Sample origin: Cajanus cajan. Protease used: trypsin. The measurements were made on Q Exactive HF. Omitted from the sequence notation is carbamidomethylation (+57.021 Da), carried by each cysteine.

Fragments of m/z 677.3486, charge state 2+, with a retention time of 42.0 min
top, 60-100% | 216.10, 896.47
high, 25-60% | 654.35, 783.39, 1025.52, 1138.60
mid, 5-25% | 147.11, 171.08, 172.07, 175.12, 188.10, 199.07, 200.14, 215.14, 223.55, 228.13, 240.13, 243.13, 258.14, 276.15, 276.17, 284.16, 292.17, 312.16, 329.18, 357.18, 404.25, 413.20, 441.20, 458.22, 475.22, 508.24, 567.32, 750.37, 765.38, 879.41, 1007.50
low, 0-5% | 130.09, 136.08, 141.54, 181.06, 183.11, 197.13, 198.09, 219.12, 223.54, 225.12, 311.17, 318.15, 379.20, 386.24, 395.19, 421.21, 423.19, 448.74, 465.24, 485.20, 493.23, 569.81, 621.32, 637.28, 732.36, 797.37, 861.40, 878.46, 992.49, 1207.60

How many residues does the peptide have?
Residue count: 11.

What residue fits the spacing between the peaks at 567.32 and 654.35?
Taking the difference yields 87.03, in agreement with serine (S), residue mass 87.03.

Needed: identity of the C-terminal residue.
Residue: lysine (K).

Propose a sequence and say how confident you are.
TNLELESYKEK (prob. 0.99)

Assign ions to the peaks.
ion	m/z
b2	216.10
y7	896.47
y8	1025.52
y9	1138.60
y5	654.35
y6	783.39
y3	404.25
internal LE	243.13
y8-18	1007.50
b3	329.18
y2-18	258.14
b4-17	441.20
y1	147.11
y4	567.32
internal LE-28	215.14
b4	458.22
b2-17	199.07
b3-17	312.16
internal ESYK	508.24
internal YK	292.17
y6-18	765.38
a2	188.10
internal NL	228.13
internal NL-28	200.14
internal NLE	357.18
y2	276.15
imm. Y	136.08
internal YKE	421.21
y1-17	130.09
b2-18	198.09
internal LESY	493.23
y3-18	386.24
y9^2+	569.81
internal SYK	379.20
internal LE-18	225.12
y7^2+	448.74
b3-18	311.17
y7-18	878.46